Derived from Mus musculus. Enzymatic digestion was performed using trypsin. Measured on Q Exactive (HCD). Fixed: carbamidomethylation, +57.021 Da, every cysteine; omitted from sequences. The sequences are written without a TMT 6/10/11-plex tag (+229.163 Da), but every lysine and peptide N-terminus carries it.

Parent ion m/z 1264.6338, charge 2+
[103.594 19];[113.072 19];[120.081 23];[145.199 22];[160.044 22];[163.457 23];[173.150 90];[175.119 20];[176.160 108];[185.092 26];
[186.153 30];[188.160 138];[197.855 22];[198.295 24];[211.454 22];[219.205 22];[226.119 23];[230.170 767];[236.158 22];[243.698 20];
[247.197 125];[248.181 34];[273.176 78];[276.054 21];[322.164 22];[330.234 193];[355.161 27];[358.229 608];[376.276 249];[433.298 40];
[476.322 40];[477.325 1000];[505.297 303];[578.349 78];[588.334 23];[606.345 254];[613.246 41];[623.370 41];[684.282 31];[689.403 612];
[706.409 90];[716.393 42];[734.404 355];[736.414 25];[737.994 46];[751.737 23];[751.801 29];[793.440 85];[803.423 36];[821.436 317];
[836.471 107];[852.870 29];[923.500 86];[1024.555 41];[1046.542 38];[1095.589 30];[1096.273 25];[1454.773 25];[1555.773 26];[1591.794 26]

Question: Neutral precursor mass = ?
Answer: It is 2527.253 Da, since (m/z − 1.00728) × 2 gives that value.

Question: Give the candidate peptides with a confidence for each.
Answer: QFTQSPGAEEEATSFPDTK
Confidence in the match: firm, 99%

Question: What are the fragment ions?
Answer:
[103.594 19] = unknown;[113.072 19] = unknown;[120.081 23] = F immonium;[145.199 22] = unknown;[160.044 22] = unknown;[163.457 23] = unknown;[173.150 90] = unknown;[175.119 20] = unknown;[176.160 108] = unknown;[185.092 26] = int SP;
[186.153 30] = unknown;[188.160 138] = unknown;[197.855 22] = unknown;[198.295 24] = unknown;[211.454 22] = unknown;[219.205 22] = unknown;[226.119 23] = int PGA;[230.170 767] = intact tag;[236.158 22] = unknown;[243.698 20] = unknown;
[247.197 125] = unknown;[248.181 34] = unknown;[273.176 78] = unknown;[276.054 21] = unknown;[322.164 22] = unknown;[330.234 193] = a1;[355.161 27] = int PGAE;[358.229 608] = b1;[376.276 249] = y1;[433.298 40] = unknown;
[476.322 40] = unknown;[477.325 1000] = y2;[505.297 303] = b2;[578.349 78] = a3;[588.334 23] = b3-H2O;[606.345 254] = b3;[613.246 41] = int PGAEEE;[623.370 41] = unknown;[684.282 31] = unknown;[689.403 612] = y4;
[706.409 90] = a4;[716.393 42] = b4-H2O;[734.404 355] = b4;[736.414 25] = unknown;[737.994 46] = unknown;[751.737 23] = unknown;[751.801 29] = unknown;[793.440 85] = a5;[803.423 36] = b5-H2O;[821.436 317] = b5;
[836.471 107] = y5;[852.870 29] = unknown;[923.500 86] = y6;[1024.555 41] = y7;[1046.542 38] = b8;[1095.589 30] = y8;[1096.273 25] = unknown;[1454.773 25] = unknown;[1555.773 26] = unknown;[1591.794 26] = unknown